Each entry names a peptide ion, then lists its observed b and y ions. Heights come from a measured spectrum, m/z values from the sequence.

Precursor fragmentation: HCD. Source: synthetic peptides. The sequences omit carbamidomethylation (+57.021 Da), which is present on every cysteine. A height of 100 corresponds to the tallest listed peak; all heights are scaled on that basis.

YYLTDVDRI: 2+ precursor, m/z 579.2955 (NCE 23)
132.102 2 y(1)
327.134 57 b(2)
403.230 4 y(3)
416.232 7 y(7)++
440.218 11 b(3)
497.764 3 y(8)++
502.298 7 y(4)
541.266 4 b(4)
617.325 20 y(5)
718.373 58 y(6)
831.457 100 y(7)
994.520 12 y(8)

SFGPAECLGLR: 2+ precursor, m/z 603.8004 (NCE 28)
175.119 5 y(1)
235.108 19 b(2)
288.203 2 y(2)
292.129 11 b(3)
345.224 13 y(3)
409.713 2 y(7)++
458.239 69 y(8)++
458.309 7 y(4)
460.219 2 b(5)
486.750 100 y(9)++
560.284 7 y(10)++
589.262 2 b(6)
618.339 24 y(5)
747.382 23 y(6)
818.419 20 y(7)
915.472 23 y(8)
972.493 60 y(9)

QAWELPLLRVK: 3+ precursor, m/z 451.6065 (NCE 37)
147.113 3 y(1)
200.103 6 b(2)
246.181 3 y(2)
258.187 1 y(4)++
314.729 1 y(5)++
363.255 59 y(6)++
386.182 6 b(3)
402.282 12 y(3)
419.797 3 y(7)++
515.366 61 y(4)
628.450 58 y(5)
725.503 100 y(6)
838.587 10 y(7)
967.630 5 y(8)

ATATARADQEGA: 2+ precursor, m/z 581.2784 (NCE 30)
147.076 51 y(2)
173.092 100 b(2)
244.129 2 b(3)
276.119 11 y(3)
345.177 4 b(4)
379.693 2 b(8)++
404.178 4 y(4)
443.723 7 b(9)++
495.236 8 y(10)++
508.244 7 b(10)++
536.755 6 b(11)++
590.242 2 y(6)
643.352 10 b(7)
746.343 16 y(7)
758.379 27 b(8)
817.380 36 y(8)
886.438 41 b(9)
918.428 4 y(9)
989.465 91 y(10)
1015.480 30 b(10)
1072.502 3 b(11)

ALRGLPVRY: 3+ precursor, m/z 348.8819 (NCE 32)
171.118 1 b(3)++
182.081 1 y(1)
185.128 3 b(2)
267.655 30 y(4)++
338.182 21 y(2)
341.230 12 b(3)
398.251 27 b(4)
430.759 4 y(7)++
437.251 67 y(3)
487.301 10 y(8)++
511.335 24 b(5)
534.303 100 y(4)
704.409 2 y(6)

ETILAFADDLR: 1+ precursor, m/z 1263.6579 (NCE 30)
175.119 17 y(1)
288.203 100 y(2)
344.182 6 b(3)
403.230 31 y(3)
457.266 5 b(4)
518.257 5 y(4)
528.303 5 b(5)
589.294 3 y(5)
675.371 2 b(6)
736.362 3 y(6)
807.400 4 y(7)
1033.568 3 y(9)
1134.615 8 y(10)

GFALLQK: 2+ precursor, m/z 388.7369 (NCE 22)
147.113 5 y(1)
205.097 35 b(2)
275.171 7 y(2)
276.134 15 b(3)
286.692 2 y(5)++
360.226 6 y(6)++
388.255 21 y(3)
389.218 2 b(4)
501.340 24 y(4)
572.377 100 y(5)